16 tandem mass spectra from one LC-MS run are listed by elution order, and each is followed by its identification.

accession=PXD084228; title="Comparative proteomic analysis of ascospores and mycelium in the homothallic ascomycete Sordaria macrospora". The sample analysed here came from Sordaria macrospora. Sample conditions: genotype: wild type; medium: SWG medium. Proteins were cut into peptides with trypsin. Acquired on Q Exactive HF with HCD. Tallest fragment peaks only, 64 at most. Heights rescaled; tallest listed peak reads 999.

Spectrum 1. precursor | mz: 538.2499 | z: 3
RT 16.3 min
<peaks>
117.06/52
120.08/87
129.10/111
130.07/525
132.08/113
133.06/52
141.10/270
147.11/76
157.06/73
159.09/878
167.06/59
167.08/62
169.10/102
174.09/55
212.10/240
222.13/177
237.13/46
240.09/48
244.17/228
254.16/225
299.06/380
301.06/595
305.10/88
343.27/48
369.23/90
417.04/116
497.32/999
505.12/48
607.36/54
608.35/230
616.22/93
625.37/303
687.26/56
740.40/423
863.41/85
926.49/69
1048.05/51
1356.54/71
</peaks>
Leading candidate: APNSSDDWDQPRPK - firm
Formula: C68H101N21O25 | Backbone bonds with an ion: 7 of 13 | Measured neutral mass: 1611.728 Da | Stretches of unproven order: A1-P2, N3-D7, P11-R12
Matched peaks:
mz,ion
497.32,y4
159.09,imm. W
740.40,y6
625.37,y5
141.10,a2
212.10,internal PN
608.35,y5-NH3
244.17,y2
254.16,internal PR
129.10,y1-H2O
169.10,b2
616.22,internal PNSSDD
147.11,y1
926.49,y7
687.26,b7

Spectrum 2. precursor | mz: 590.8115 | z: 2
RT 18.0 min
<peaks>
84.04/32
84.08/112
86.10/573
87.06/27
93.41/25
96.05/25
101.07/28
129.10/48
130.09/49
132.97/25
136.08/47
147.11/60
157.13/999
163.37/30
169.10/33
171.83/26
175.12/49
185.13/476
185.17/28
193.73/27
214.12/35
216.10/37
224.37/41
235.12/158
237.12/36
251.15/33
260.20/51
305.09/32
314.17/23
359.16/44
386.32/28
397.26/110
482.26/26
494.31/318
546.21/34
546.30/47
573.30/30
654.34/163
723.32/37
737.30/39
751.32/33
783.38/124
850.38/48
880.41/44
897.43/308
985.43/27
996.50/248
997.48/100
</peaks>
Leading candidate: AIVNEC[Carbamidomethyl]PHLK - firm
Formula: C51H85N15O15S | Backbone bonds with an ion: 8 of 9 | Measured neutral mass: 1179.608 Da | Stretches of unproven order: A1-I2
Matched peaks:
mz,ion
157.13,a2
86.10,imm. L/I
185.13,b2
494.31,y4
897.43,y7
996.50,y8
654.34,y5
235.12,internal PH
783.38,y6
84.08,imm. K-NH3
397.26,y3
147.11,y1
260.20,y2
130.09,y1-NH3
129.10,y1-H2O
214.12,internal VN
251.15,internal HL
84.04,imm. E-H2O
87.06,imm. N

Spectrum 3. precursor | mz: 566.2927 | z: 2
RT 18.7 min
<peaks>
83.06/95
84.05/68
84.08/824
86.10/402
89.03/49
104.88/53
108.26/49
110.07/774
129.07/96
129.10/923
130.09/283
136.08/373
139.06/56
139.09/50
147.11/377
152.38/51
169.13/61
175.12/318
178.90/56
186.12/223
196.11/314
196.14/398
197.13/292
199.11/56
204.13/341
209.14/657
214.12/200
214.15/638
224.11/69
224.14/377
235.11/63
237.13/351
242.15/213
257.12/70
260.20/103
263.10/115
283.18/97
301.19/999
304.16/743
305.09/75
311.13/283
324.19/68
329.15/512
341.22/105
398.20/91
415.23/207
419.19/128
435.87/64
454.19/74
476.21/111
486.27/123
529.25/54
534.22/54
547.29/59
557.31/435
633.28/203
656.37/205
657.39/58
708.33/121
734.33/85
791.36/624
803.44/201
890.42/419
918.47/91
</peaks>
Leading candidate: QLVGTVDDER - good
Formula: C46H78N14O19 | Backbone bonds with an ion: 8 of 9 | Measured neutral mass: 1130.571 Da | Stretches of unproven order: Q1-L2
Matched peaks:
mz,ion
304.16,y2
214.15,a2
791.36,y7
890.42,y8
86.10,imm. L/I
224.14,b2-H2O
175.12,y1
242.15,b2
633.28,y5
419.19,y3
341.22,b3
734.33,y6
324.19,b3-NH3
84.05,imm. E-H2O
534.22,y4

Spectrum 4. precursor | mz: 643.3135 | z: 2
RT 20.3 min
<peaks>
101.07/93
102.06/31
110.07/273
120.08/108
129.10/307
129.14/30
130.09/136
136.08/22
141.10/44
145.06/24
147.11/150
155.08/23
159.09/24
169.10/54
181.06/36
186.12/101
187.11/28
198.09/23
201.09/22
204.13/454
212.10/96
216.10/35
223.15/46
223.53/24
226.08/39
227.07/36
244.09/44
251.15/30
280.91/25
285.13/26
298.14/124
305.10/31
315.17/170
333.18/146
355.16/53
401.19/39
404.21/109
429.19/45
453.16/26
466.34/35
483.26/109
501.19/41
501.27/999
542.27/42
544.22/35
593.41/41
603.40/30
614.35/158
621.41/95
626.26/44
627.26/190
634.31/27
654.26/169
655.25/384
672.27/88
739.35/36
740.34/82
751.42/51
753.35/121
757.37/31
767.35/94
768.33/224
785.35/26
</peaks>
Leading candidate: QDGSFHIPAEGK - firm
Formula: C56H84N16O19 | Backbone bonds with an ion: 8 of 11 | Measured neutral mass: 1284.612 Da | Stretches of unproven order: Q1-D2, G3-F5
Matched peaks:
mz,ion
501.27,y5
204.13,y2
655.25,b6-NH3
129.10,y1-H2O
110.07,imm. H
768.33,b7-NH3
315.17,y3-H2O
654.26,b6-H2O
614.35,y6
147.11,y1
333.18,y3
130.09,y1-NH3
298.14,internal PAE
483.26,y5-H2O
404.21,y4
120.08,imm. F
186.12,y2-H2O
767.35,b7-H2O
101.07,a1
672.27,b6
169.10,internal PA
355.16,internal PAEG
751.42,y7
223.15,internal HI-CO
429.19,internal GSFH
244.09,b2
141.10,internal PA-CO
226.08,b2-H2O
227.07,b2-NH3
216.10,a2
102.06,imm. E
757.37,a7
251.15,internal HI
187.11,y2-NH3
634.31,precursor-H2O^2
785.35,b7
285.13,internal FH
145.06,internal GS
201.09,internal AE

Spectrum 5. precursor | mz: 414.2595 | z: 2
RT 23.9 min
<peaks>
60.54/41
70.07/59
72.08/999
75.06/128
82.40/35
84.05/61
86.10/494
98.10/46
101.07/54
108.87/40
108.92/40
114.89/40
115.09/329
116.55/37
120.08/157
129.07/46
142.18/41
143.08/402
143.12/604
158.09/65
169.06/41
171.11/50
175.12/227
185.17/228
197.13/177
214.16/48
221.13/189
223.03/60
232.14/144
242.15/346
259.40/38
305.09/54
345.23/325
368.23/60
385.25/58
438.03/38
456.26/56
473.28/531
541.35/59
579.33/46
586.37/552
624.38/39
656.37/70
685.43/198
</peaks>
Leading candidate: AAVLQLGR - firm
Formula: C36H66N12O10 | Backbone bonds with an ion: 6 of 7 | Measured neutral mass: 826.504 Da | Stretches of unproven order: none
Matched peaks:
mz,ion
72.08,imm. V
143.12,internal AV-CO
586.37,y5
473.28,y4
86.10,imm. L/I
143.08,b2
242.15,b3
115.09,a2
345.23,y3
175.12,y1
685.43,y6
232.14,y2
158.09,y1-NH3
84.05,imm. Q-NH3
101.07,imm. Q
171.11,internal AV
214.16,a3

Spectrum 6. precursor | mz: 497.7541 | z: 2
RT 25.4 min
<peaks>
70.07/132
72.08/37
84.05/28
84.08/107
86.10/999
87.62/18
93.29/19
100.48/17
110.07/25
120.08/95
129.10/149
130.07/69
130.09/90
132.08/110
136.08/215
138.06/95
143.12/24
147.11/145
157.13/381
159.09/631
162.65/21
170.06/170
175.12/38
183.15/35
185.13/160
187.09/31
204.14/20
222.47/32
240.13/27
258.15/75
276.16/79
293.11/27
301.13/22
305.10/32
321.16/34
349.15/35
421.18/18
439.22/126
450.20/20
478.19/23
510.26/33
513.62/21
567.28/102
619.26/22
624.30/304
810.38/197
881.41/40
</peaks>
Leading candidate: LAWGGAYEK - firm
Formula: C47H67N11O13 | Backbone bonds with an ion: 8 of 8 | Measured neutral mass: 993.494 Da | Stretches of unproven order: none
Matched peaks:
mz,ion
86.10,imm. L/I
159.09,imm. W
157.13,a2
624.30,y6
136.08,imm. Y
810.38,y7
185.13,b2
129.10,y1-H2O
147.11,y1
439.22,y3
84.08,imm. K-NH3
567.28,y5
130.09,y1-NH3
276.16,y2
258.15,y2-H2O
881.41,y8
349.15,internal GGAY
510.26,y4
84.05,imm. E-H2O
293.11,internal YE
301.13,internal WGG

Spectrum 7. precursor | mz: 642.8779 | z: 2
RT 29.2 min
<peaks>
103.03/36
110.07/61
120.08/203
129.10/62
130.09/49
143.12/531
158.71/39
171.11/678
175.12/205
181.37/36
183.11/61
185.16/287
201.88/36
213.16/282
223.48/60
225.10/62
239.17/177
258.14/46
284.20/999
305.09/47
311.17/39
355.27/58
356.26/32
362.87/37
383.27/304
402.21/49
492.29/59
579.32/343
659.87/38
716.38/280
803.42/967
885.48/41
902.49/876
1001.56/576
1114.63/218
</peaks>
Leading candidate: AVIVVSHSGFLR - firm
Formula: C59H97N17O15 | Backbone bonds with an ion: 8 of 11 | Measured neutral mass: 1283.741 Da | Stretches of unproven order: A1-V2, G9-L11
Matched peaks:
mz,ion
284.20,b3
803.42,y7
902.49,y8
171.11,b2
1001.56,y9
143.12,a2
579.32,y5
383.27,b4
185.16,internal VI-CO
213.16,internal VI
716.38,y6
1114.63,y10
175.12,y1
120.08,imm. F
225.10,internal SH
110.07,imm. H
492.29,y4
355.27,a4
402.21,y7^2

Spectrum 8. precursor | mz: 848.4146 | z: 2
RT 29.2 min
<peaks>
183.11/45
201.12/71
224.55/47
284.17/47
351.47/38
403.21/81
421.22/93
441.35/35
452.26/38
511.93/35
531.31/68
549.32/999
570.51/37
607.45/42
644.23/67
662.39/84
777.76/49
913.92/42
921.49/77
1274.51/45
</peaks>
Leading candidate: EVGC[Carbamidomethyl]DTIC[Carbamidomethyl]VIPPAHK - good
Formula: C72H118N20O23S2 | Backbone bonds with an ion: 4 of 14 | Measured neutral mass: 1694.815 Da | Stretches of unproven order: E1-I7, C8-V9, I10-P11, P12-A13, H14-K15
Matched peaks:
mz,ion
662.39,y6
403.21,internal PPAH
921.49,y8
201.12,a2
644.23,b6-H2O
284.17,y2
452.26,y4

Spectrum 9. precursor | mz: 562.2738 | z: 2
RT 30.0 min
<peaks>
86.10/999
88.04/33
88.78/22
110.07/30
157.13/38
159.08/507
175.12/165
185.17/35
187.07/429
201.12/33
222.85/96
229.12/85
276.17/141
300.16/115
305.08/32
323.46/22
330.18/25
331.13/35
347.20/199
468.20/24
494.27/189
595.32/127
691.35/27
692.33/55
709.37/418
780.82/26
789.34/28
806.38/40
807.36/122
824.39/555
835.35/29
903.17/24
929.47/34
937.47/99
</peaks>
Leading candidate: DALDNTFATR - firm
Formula: C47H74N14O18 | Backbone bonds with an ion: 8 of 9 | Measured neutral mass: 1122.533 Da | Stretches of unproven order: D1-A2
Matched peaks:
mz,ion
86.10,imm. L/I
824.39,y7
159.08,a2
187.07,b2
709.37,y6
347.20,y3
494.27,y4
175.12,y1
276.17,y2
595.32,y5
807.36,y7-NH3
300.16,b3
937.47,y8
229.12,internal LD
692.33,y6-NH3
806.38,y7-H2O
331.13,internal DNT
201.12,internal LD-CO
88.04,a1
691.35,y6-H2O
330.18,y3-NH3

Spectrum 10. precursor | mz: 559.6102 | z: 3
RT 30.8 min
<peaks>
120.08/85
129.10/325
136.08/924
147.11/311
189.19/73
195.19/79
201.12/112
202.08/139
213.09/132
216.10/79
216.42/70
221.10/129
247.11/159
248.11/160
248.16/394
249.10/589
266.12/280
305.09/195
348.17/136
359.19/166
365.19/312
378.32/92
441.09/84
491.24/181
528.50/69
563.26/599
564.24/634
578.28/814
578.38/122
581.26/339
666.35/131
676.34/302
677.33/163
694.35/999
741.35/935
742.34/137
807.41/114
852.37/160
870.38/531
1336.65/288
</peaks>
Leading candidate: QHVTDLLEYSNETK - firm
Formula: C72H113N19O27 | Backbone bonds with an ion: 10 of 13 | Measured neutral mass: 1675.809 Da | Stretches of unproven order: Q1-H2, T4-D5, N11-E12
Matched peaks:
mz,ion
694.35,b6
741.35,y6
136.08,imm. Y
578.28,y5
564.24,b5-NH3
563.26,b5-H2O
249.10,b2-NH3
870.38,y7
248.16,y2
581.26,b5
129.10,y1-H2O
365.19,b3
147.11,y1
676.34,b6-H2O
266.12,b2
491.24,y4
359.19,y3-H2O
677.33,b6-NH3
852.37,y7-H2O
248.11,b2-H2O
202.08,internal SN
348.17,b3-NH3
666.35,a6
201.12,internal VT

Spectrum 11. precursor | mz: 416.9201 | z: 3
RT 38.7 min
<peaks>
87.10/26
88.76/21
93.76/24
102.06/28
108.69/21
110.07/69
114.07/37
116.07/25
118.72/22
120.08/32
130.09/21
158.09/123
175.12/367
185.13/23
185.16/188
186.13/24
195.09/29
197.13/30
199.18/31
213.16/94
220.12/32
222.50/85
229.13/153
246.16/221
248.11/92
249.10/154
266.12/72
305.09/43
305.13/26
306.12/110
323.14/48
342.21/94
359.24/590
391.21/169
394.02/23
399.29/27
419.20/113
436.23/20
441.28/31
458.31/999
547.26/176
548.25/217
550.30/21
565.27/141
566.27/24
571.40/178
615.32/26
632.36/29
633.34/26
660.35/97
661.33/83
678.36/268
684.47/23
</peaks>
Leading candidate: QHGIELIVLAR - firm
Formula: C56H97N17O15 | Backbone bonds with an ion: 9 of 10 | Measured neutral mass: 1247.738 Da | Stretches of unproven order: Q1-H2
Matched peaks:
mz,ion
458.31,y4
359.24,y3
175.12,y1
678.36,b6
246.16,y2
548.25,b5-NH3
185.16,internal IV-CO
571.40,y5
547.26,b5-H2O
249.10,b2-NH3
229.13,y2-NH3
565.27,b5
158.09,y1-NH3
419.20,b4-NH3
306.12,b3-NH3
660.35,b6-H2O
342.21,y3-NH3
213.16,internal IV
248.11,b2-H2O
661.33,b6-NH3
266.12,b2
110.07,imm. H
323.14,b3
441.28,y4-NH3
195.09,internal HG
102.06,imm. E
305.13,b3-H2O
684.47,y6
185.13,internal LA
436.23,b4

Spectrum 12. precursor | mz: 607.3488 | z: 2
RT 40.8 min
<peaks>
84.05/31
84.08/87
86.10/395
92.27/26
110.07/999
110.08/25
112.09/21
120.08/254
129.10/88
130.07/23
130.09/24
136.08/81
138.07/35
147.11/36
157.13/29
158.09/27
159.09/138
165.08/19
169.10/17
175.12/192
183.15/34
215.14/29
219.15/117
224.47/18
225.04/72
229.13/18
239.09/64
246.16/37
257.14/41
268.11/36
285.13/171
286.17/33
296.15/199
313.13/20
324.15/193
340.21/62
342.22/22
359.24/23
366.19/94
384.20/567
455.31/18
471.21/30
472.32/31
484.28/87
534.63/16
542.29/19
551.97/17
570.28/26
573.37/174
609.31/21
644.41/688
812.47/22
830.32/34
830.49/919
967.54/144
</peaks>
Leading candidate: VFHWATIIAR - firm
Formula: C59H88N16O12 | Backbone bonds with an ion: 8 of 9 | Measured neutral mass: 1212.683 Da | Stretches of unproven order: V1-F2
Matched peaks:
mz,ion
110.07,imm. H
830.49,y7
644.41,y6
384.20,b3
86.10,imm. L/I
120.08,imm. F
296.15,internal HW-CO
324.15,internal HW
175.12,y1
573.37,y5
285.13,internal FH
967.54,y8
159.09,imm. W
219.15,a2
366.19,b3-H2O
484.28,y8^2
257.14,internal FH-CO
246.16,y2
286.17,internal ATI
472.32,y4
471.21,internal FHW
215.14,internal TI
158.09,y1-NH3
570.28,b4
359.24,y3
342.22,y3-NH3
812.47,y7-H2O
112.09,imm. R-NH3
542.29,a4
229.13,y2-NH3

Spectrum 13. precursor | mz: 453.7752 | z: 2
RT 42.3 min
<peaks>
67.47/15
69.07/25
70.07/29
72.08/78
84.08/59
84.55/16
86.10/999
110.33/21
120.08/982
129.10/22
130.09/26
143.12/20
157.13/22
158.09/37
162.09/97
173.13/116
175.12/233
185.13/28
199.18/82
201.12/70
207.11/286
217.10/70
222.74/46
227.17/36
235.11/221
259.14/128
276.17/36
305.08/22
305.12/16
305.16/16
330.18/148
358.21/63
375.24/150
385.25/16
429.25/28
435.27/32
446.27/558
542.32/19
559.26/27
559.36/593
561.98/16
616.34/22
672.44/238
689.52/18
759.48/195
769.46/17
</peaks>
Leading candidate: FSILAVTR - firm
Formula: C42H71N11O11 | Backbone bonds with an ion: 7 of 7 | Measured neutral mass: 905.536 Da | Stretches of unproven order: none
Matched peaks:
mz,ion
86.10,imm. L/I
120.08,imm. F
559.36,y5
446.27,y4
207.11,a2
672.44,y6
175.12,y1
235.11,b2
759.48,y7
375.24,y3
330.18,b3-H2O
259.14,y2-NH3
173.13,internal SI-CO
199.18,internal IL-CO
72.08,imm. V
217.10,b2-H2O
201.12,internal SI
358.21,y3-NH3
158.09,y1-NH3
227.17,internal IL
276.17,y2
429.25,y4-NH3
185.13,internal LA
157.13,internal LA-CO

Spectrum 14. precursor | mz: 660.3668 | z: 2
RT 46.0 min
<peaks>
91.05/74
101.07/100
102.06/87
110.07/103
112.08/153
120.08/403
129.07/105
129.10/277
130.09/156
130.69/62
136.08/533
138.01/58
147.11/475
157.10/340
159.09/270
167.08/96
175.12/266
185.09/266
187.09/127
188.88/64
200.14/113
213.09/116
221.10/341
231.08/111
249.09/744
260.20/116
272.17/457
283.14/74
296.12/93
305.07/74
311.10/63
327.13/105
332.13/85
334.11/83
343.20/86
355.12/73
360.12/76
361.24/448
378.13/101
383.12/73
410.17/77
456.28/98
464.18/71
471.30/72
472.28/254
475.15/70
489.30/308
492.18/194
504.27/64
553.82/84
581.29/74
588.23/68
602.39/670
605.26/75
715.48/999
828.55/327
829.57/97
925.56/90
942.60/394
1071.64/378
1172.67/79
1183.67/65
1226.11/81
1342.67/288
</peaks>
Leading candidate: M[Oxidation]TENILLQTLK - firm
Formula: C57H102N14O19S | Backbone bonds with an ion: 10 of 10 | Measured neutral mass: 1318.719 Da | Stretches of unproven order: none
Matched peaks:
mz,ion
715.48,y6
249.09,b2
602.39,y5
147.11,y1
361.24,y3
942.60,y8
1071.64,y9
221.10,a2
828.55,y7
489.30,y4
129.10,y1-H2O
185.09,b2-CH4SO
472.28,y4-NH3
492.18,b4
130.09,y1-NH3
260.20,y2
231.08,b2-H2O
378.13,b3
101.07,imm. Q
456.28,internal LLQT
925.56,y8-NH3
102.06,imm. E
343.20,internal LQT
1172.67,y10
360.12,b3-H2O
605.26,b5
471.30,y4-H2O
464.18,a4
475.15,b4-NH3
588.23,b5-NH3

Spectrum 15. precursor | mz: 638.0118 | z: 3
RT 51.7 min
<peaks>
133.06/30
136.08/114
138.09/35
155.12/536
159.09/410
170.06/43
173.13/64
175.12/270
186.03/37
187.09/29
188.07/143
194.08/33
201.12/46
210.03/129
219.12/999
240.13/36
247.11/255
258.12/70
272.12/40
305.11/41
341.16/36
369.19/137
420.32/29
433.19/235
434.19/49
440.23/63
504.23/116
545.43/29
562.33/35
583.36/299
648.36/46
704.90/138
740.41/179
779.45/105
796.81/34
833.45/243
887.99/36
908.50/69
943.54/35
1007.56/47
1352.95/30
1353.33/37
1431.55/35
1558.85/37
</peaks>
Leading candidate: M[Oxidation]VWAIGDVVEGRPPLTR - good
Formula: C85H138N24O24S | Backbone bonds with an ion: 7 of 16 | Measured neutral mass: 1911.014 Da | Stretches of unproven order: M1-V2, G6-D7, V8-R12, P13-T16
Matched peaks:
mz,ion
219.12,a2
159.09,imm. W
583.36,y5
175.12,y1
247.11,b2
833.45,y15^2
433.19,b3
740.41,y14^2
704.90,y13^2
369.19,b3-CH4SO
504.23,b4
779.45,y7-NH3
258.12,internal WA
908.50,y8-NH3
440.23,b4-CH4SO
1007.56,y9-NH3
648.36,y12^2
272.12,internal GDV
562.33,y10^2

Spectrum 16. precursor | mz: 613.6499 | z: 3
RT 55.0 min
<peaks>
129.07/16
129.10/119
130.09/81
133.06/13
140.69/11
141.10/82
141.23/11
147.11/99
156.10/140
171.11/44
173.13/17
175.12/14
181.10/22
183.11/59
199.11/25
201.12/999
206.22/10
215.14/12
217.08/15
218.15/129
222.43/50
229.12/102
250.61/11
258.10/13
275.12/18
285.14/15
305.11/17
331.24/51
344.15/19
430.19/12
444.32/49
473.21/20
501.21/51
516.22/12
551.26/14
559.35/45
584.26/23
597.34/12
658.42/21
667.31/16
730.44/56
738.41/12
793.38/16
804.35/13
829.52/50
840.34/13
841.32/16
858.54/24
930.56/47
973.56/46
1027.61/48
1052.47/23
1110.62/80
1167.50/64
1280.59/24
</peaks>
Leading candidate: DIDTFHHDSLVDLLAK - firm
Formula: C82H127N21O27 | Backbone bonds with an ion: 11 of 15 | Measured neutral mass: 1837.928 Da | Stretches of unproven order: D1-I2, T4-H6, S9-L10
Matched peaks:
mz,ion
201.12,a2
218.15,y2
129.10,y1-H2O
229.12,b2
147.11,y1
130.09,y1-NH3
1110.62,y10
331.24,y3
501.21,internal DTFH
444.32,y4
973.56,y9
559.35,y5
1280.59,b11
858.54,y8
658.42,y6
344.15,b3
275.12,internal HH
285.14,internal FH
217.08,internal DT